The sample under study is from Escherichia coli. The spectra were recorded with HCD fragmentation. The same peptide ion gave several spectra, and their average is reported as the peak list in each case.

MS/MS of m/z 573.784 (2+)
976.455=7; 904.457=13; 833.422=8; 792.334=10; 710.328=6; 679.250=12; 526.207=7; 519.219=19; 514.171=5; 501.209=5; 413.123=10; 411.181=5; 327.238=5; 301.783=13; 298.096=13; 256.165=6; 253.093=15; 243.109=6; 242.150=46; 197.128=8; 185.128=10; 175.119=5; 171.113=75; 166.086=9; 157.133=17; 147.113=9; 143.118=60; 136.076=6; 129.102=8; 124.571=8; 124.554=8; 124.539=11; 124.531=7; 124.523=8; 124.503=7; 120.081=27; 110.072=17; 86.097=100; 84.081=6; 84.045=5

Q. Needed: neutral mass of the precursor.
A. Multiplying (m/z − 1.00728) by 2 gives a neutral mass of 1145.553 Da.

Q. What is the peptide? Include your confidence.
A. VAALLC[+57.0215]HDTF (prob. 0.99)

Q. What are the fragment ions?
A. 166.086 y1, 519.219 y4, 679.250 y5, 792.334 y6, 976.455 y8, 171.113 b2, 242.150 b3, 501.209 y4-H2O, 143.118 a2, 157.133 internal-AL-CO, 185.128 internal-AL, 253.093 internal-HD, 256.165 internal-AAL, 298.096 internal-C[+57.0215]H, 411.181 internal-LC[+57.0215]H, 413.123 internal-C[+57.0215]HD, 514.171 internal-C[+57.0215]HDT, 526.207 internal-LC[+57.0215]HD, 86.097 imm(L/I), 110.072 imm(H), 120.081 imm(F)

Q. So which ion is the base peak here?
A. The ion observed at m/z 86.097 is imm(L/I). It represents the immonium ion of leucine or isoleucine.

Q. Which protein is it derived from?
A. UPF0149 protein YgfB (ygfB, P0A8C4), residues 167 to 176.